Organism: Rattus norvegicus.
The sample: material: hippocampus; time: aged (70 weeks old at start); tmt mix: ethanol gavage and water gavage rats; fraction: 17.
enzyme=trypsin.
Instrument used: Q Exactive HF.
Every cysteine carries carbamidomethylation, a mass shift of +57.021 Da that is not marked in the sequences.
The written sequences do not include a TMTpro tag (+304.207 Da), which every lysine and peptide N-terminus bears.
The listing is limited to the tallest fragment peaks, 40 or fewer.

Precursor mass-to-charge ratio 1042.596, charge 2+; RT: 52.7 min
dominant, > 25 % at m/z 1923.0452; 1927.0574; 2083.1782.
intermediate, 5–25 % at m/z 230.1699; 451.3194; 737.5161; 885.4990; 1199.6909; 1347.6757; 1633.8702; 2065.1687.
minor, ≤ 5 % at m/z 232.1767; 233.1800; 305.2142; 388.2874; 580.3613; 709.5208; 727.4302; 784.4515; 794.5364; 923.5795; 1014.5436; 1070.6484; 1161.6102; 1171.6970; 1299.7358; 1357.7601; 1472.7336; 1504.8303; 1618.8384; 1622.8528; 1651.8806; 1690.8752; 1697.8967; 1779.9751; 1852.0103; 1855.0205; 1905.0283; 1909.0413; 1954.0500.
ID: KGEFETGFEK
Probability correct: 99%
PTMs: only the fixed ones; Bond coverage: 9 of 9; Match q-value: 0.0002
Fragment ions: b1 = 737.52 | y9 = 1347.68 | b9 = 1633.87 | y1 = 451.32 | b5 = 1199.69 | y5 = 885.50 | b3 = 923.58 | y4 = 784.45 | y7 = 1161.61 | cleaved tag = 305.21 | b8 = 1504.83 | b4 = 1070.65 | b7 = 1357.76 | y2 = 580.36 | y6 = 1014.54 | y3 = 727.43 | b2 = 794.54 | a1 = 709.52 | a5 = 1171.70